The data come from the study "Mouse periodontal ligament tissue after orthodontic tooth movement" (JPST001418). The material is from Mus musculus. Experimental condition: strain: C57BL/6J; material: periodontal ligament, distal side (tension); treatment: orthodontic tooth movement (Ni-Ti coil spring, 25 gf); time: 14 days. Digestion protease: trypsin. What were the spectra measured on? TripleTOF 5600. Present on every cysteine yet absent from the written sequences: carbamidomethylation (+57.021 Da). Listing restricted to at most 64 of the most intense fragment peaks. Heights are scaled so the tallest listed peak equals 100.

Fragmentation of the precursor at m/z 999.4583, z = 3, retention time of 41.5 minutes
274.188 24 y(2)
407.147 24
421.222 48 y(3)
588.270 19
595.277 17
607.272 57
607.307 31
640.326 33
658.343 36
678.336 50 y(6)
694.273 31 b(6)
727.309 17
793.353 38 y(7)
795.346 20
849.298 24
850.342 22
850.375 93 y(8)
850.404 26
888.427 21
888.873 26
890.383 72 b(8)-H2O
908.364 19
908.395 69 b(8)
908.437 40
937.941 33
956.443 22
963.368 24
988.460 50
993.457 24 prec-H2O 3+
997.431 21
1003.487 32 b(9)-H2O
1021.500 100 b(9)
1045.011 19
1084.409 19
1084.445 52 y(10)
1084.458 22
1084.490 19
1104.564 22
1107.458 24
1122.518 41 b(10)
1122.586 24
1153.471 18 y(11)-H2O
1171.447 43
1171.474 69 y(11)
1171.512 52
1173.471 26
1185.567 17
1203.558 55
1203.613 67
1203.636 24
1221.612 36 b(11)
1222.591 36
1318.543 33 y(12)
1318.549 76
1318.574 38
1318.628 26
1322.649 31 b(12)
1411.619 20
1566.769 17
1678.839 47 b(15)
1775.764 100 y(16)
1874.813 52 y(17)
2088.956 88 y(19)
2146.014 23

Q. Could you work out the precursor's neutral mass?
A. (m/z − 1.00728) × 3 = 2995.353 Da.

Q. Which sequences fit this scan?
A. YDQATDTILTVTENIFSSM(+15.99)GDAGEM(+15.99)VR
Chance of being right: 99%

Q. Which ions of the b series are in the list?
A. b6, b8, b9, b10, b11, b12 and b15.

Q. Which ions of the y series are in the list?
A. y2, y3, y6, y7, y8, y10, y11, y12, y16, y17 and y19.

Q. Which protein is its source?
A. Talin-1 (Tln1, P26039), residues 798 to 824.